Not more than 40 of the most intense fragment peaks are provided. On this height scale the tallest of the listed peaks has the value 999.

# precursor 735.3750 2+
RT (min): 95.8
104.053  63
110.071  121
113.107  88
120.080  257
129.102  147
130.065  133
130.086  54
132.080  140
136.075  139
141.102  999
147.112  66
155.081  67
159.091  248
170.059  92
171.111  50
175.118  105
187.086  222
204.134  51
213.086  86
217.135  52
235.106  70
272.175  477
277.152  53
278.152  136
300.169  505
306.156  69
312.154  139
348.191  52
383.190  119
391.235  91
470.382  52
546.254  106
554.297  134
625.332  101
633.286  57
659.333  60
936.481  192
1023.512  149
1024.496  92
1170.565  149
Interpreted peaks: 147.112: y1+ +K, 278.152: y2+ +M, 391.235: y3+ +L, 554.297: y4+ +Y, 625.332: y5+ +A, 936.481: y8+ +PDV, 1023.512: y9+ +S, 300.169: b2+ +IW, 129.102: y1-H2O+, 130.086: y1-NH3+, 272.175: a2+, 171.111: int VA, 213.086: int PD, 235.106: int FS, 277.152: int YL, 312.154: int PDV, 348.191: int AYL, 383.190: int PDVA, 546.254: int PDVAY, 659.333: int PDVAYL, 104.053: imm(M), 120.080: imm(F), 136.075: imm(Y), 159.091: imm(W)
Peptide: IWFSPDVAYLMK, 99%
Modifications: none; Precursor error: -4.8 ppm; Bond coverage: 8 of 11; From protein: Helix-turn-helix, type 11 domain protein (NITMOv2_3588, A0A0K2GGA2); Position in protein: 235-246; Taxon: Nitrospira moscoviensis; Order not fixed by the main ion series: I1-W2, P5-V7

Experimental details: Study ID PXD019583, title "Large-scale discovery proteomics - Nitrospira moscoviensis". Source species: Nitrospira moscoviensis. Sample details: run type: fraction series; strain: M-1; genome: NZ_CP011801.1; material: cells; medium: NOB mineral salts medium with nitrite; setting: membrane bioreactor, steady state; extract: soluble protein fraction, high pH reversed-phase fractionated; fraction: high pH fraction 8. Proteolytic enzyme: trypsin. Instrument = Q Exactive.